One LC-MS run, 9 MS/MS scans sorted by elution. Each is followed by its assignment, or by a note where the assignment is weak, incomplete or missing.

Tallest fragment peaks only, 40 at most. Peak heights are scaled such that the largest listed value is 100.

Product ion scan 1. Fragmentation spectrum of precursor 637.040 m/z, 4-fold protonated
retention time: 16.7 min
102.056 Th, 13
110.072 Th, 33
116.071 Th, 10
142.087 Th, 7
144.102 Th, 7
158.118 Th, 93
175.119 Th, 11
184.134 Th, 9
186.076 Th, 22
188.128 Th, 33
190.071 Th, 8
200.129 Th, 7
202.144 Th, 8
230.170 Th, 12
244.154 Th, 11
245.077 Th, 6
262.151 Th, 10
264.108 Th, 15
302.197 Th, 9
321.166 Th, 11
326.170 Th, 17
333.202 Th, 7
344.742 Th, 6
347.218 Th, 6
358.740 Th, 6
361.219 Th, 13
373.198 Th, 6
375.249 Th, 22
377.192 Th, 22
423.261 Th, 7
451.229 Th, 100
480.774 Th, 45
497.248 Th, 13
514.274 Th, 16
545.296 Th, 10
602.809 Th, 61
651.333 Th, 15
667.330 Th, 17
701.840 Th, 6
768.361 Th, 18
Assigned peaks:
175.119 → y1
262.151 → y2
361.219 → y3
514.274 → y4
651.333 → y5
326.170 → y5^2
358.740 → b2^2
423.261 → b3^2
480.774 → b4^2
545.296 → b5^2
602.809 → b6^2
667.330 → b7^2
768.361 → b9^2
497.248 → y4-NH3
701.840 → b8-H2O^2
102.056 → imm E
110.072 → imm H
230.170 → intact tag
Sequence: [TMT6plex]-K[TMT6plex]EEDEDESDEDDHH[Oxidation]VSR
Confidence in the match: 75%

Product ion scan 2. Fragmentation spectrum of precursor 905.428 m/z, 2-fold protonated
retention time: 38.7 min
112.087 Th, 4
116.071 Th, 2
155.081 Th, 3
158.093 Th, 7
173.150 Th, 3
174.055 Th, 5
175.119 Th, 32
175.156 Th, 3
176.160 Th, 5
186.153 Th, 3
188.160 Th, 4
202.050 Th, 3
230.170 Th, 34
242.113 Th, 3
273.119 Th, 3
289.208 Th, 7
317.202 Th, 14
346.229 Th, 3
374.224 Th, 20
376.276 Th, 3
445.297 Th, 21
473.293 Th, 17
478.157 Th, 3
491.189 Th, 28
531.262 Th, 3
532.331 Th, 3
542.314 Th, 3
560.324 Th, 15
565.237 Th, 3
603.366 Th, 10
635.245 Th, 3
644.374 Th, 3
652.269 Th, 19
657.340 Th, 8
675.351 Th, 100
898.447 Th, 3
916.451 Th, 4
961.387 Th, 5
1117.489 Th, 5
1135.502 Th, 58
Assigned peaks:
175.119 → y1
565.237 → y4
652.269 → y5
1135.502 → y10
317.202 → b1
374.224 → b2
473.293 → b3
560.324 → b4
675.351 → b5
916.451 → b8
158.093 → y1-NH3
273.119 → y2-NH3
491.189 → y3-NH3
635.245 → y5-NH3
1117.489 → y10-H2O
542.314 → b4-H2O
657.340 → b5-H2O
898.447 → b8-H2O
289.208 → a1
346.229 → a2
445.297 → a3
532.331 → a4
155.081 → internal PG
242.113 → internal PGS
478.157 → internal SGW[Dioxidation]D
112.087 → imm R-NH3
230.170 → intact tag
Sequence: [TMT6plex]-SGVSDPGSLESGW[Dioxidation]DR
Confidence in the match: 90%
Calculated monoisotopic mass: 1808.8380 Da
Order taken from the database: P6-S8, L9-E10, G12-D14

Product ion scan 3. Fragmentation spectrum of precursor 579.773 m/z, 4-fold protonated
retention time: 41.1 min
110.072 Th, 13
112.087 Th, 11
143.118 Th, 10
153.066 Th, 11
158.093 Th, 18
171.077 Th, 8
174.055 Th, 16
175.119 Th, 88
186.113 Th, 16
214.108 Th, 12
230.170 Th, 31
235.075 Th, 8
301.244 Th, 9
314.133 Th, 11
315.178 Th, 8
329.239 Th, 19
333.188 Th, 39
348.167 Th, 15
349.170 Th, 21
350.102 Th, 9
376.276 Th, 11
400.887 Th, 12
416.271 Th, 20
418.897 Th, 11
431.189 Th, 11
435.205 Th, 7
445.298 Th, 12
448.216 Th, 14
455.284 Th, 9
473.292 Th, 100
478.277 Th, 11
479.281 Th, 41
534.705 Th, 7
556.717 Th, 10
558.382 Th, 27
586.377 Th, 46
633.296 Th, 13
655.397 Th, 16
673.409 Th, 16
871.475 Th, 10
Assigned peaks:
175.119 → y1
333.188 → y3
448.216 → y4
633.296 → y6
556.717 → y10^2
329.239 → b1
416.271 → b2
473.292 → b3
586.377 → b4
673.409 → b5
158.093 → y1-NH3
315.178 → y3-H2O
431.189 → y4-NH3
455.284 → b3-H2O
655.397 → b5-H2O
871.475 → b7-CH4SO
301.244 → a1
445.298 → a3
558.382 → a4
235.075 → internal SM[Oxidation]
350.102 → internal SM[Oxidation]D
112.087 → imm R-NH3
230.170 → intact tag
Sequence: [TMT6plex]-VSGISM[Oxidation]DVAVPENTGQDSAR plus a calcium ion in place of two protons (+37.947 Da), site not determined
Confidence in the match: 90%

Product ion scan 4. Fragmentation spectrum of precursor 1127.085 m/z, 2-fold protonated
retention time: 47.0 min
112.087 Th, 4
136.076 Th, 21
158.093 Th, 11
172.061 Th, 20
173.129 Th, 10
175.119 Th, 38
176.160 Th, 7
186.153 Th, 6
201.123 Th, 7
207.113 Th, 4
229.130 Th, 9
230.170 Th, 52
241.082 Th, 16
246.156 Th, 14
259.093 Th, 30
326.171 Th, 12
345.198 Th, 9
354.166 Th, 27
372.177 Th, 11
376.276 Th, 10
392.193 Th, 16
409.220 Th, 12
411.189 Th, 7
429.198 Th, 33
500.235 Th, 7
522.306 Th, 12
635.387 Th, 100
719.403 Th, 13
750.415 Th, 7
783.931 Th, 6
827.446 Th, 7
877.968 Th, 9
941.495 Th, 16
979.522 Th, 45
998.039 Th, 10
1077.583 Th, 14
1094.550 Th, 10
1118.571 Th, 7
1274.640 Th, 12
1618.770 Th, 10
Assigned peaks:
175.119 → y1
246.156 → y2
409.220 → y3
522.306 → y4
635.387 → y5
750.415 → y6
979.522 → y8
1094.550 → y9
1274.640 → b10
1618.770 → b13
158.093 → y1-NH3
229.130 → y2-NH3
392.193 → y3-NH3
1118.571 → p-NH3^2
173.129 → internal SI-CO
201.123 → internal SI
112.087 → imm R-NH3
136.076 → imm Y
230.170 → intact tag
Sequence: [TMT6plex]-ASIGATSNK[Succinyl]DTQDILYAR
Confidence in the match: 35%

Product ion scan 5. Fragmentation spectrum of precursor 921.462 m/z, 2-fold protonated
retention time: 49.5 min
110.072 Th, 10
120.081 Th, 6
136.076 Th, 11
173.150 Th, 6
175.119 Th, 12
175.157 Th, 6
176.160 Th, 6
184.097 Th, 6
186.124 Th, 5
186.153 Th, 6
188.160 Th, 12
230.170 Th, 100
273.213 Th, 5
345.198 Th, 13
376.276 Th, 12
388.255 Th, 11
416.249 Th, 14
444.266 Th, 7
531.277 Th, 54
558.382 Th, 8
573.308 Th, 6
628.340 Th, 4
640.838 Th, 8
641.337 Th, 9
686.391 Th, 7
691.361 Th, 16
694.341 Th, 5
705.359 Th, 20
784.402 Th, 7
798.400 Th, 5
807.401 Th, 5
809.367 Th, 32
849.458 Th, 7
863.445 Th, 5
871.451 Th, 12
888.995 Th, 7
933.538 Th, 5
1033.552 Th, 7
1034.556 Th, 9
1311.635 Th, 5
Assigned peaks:
376.276 → y1
1033.552 → y5
1311.635 → y7
416.249 → b1
531.277 → b2
694.341 → b3
809.367 → b4
388.255 → a1
136.076 → imm Y
230.170 → intact tag
1034.556 → y5 13C
Sequence: [TMT6plex]-WDYDK[Succinyl]NEWK[TMT6plex]
Confidence in the match: 85%
Calculated monoisotopic mass: 1840.9038 Da
Order taken from the database: K5-W8

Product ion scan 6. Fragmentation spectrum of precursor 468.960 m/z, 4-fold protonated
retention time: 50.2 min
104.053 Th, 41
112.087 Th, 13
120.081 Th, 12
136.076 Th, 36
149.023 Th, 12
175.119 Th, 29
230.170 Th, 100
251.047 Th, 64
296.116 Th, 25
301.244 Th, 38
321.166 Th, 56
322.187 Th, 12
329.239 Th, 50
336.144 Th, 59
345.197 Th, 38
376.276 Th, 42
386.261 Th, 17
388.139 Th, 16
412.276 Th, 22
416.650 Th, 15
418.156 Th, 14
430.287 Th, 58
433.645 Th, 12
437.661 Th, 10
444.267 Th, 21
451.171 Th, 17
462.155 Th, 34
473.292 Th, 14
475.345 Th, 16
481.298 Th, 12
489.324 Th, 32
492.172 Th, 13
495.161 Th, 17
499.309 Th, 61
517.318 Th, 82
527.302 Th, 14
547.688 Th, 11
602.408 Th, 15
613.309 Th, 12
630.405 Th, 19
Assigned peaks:
175.119 → y1
322.187 → y2
613.309 → y4
492.172 → y7^2
329.239 → b1
430.287 → b2
517.318 → b3
630.405 → b4
547.688 → y8-H2O^2
412.276 → b2-H2O
499.309 → b3-H2O
301.244 → a1
489.324 → a3
602.408 → a4
104.053 → imm M
112.087 → imm R-NH3
120.081 → imm F
136.076 → imm Y
230.170 → intact tag
Sequence: [TMT6plex]-VTSLMEGC[Carbamidomethyl]DYQFR + a calcium ion in place of two protons (+37.947 Da) (site open)
Confidence in the match: 90%

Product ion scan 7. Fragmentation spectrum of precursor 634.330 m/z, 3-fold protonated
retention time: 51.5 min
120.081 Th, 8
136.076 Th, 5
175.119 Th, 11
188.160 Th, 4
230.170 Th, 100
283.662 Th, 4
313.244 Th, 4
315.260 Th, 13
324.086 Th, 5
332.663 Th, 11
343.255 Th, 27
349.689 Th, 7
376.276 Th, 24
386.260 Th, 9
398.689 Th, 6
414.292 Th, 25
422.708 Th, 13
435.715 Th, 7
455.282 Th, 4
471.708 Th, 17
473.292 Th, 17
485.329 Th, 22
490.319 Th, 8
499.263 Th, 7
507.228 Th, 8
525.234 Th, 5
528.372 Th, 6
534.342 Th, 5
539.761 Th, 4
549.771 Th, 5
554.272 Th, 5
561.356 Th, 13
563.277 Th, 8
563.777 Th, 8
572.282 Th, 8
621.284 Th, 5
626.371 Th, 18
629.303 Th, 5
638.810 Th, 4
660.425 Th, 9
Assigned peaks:
376.276 → y1
490.319 → y2
561.356 → y3
660.425 → y4
343.255 → b1
414.292 → b2
626.371 → b4
473.292 → y2-NH3
629.303 → y9-H2O^2
315.260 → a1
136.076 → imm Y
230.170 → intact tag
Sequence: [TMT6plex]-LAPDYDALDVANK[TMT6plex], carrying a calcium ion in place of two protons (+37.947 Da) at an undetermined site
Confidence in the match: 90%

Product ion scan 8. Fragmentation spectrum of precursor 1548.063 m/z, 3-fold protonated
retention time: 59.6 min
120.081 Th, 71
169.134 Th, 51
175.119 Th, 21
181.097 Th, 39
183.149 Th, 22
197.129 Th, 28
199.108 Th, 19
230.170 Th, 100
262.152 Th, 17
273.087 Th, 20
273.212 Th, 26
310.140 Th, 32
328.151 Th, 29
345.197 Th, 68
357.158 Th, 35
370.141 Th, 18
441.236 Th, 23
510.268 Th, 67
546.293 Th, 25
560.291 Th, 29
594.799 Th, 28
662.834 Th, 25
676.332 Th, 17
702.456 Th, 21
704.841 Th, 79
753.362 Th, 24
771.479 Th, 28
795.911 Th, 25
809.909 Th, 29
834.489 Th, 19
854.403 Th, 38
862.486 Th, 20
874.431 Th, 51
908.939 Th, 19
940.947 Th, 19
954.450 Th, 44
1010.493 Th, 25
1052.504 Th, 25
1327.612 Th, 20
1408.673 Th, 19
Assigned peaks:
175.119 → y1
262.152 → y2
510.268 → y4
854.403 → y7
1010.493 → y9
1327.612 → y12
345.197 → b1
702.456 → b2
862.486 → b3
560.291 → b5^2
834.489 → a3
310.140 → internal PTE-H2O
328.151 → internal PTE
357.158 → internal C[Carbamidomethyl]PV
441.236 → internal PTEL
120.081 → imm F
230.170 → intact tag
Sequence: [TMT6plex]-DK[TMT6plex]C[Carbamidomethyl]PC[Carbamidomethyl]C[Carbamidomethyl]YGP[Oxidation]LEC[Carbamidomethyl]PVFPTELAFALDTSEGVTQDTFSR
Confidence in the match: 10%
Alternatives: [TMT6plex]-DK[TMT6plex]C[Carbamidomethyl]PC[Carbamidomethyl]C[Carbamidomethyl]YGPLEC[Carbamidomethyl]P[Oxidation]VFPTELAFALDTSEGVTQDTFSR, 10%; [TMT6plex]-DK[TMT6plex]C[Carbamidomethyl]PC[Carbamidomethyl]C[Carbamidomethyl]YGPLEC[Carbamidomethyl]PVFP[Oxidation]TELAFALDTSEGVTQDTFSR, 10%
The peaks do not settle the modification site.

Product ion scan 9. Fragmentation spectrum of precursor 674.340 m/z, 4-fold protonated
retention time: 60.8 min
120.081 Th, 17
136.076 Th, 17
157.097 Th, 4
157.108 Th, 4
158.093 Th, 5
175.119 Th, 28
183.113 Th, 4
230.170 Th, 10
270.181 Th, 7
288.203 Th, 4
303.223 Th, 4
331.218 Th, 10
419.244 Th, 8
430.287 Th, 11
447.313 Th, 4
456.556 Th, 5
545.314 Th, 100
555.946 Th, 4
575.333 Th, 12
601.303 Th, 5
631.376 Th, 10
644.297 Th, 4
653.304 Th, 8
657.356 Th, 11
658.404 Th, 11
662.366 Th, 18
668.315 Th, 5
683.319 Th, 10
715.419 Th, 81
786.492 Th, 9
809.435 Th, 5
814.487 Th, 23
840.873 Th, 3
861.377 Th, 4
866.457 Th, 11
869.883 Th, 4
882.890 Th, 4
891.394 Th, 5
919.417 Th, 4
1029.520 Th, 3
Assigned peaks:
175.119 → y1
288.203 → y2
419.244 → y3
575.333 → y5
662.366 → y6
809.435 → y7
866.457 → y8
1029.520 → y9
840.873 → y15^2
891.394 → y16^2
331.218 → b1
430.287 → b2
545.314 → b3
658.404 → b4
715.419 → b5
814.487 → b6
157.108 → y1-H2O
158.093 → y1-NH3
882.890 → y16-NH3^2
303.223 → a1
786.492 → a6
157.097 → internal GV
270.181 → internal IGV
120.081 → imm F
136.076 → imm Y
230.170 → intact tag
Sequence: [TMT6plex]-TVDIGVVTAEDALNYGFSGVMLR plus a calcium ion in place of two protons (+37.947 Da), site not determined
Confidence in the match: 90%

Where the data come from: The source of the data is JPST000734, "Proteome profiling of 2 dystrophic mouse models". The sample originates from Mus musculus. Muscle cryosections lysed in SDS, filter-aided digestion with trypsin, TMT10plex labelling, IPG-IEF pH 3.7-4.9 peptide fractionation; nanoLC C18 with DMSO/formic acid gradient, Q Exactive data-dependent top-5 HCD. For digestion, trypsin was used. Fragmentation by HCD; spectra measured on Q Exactive.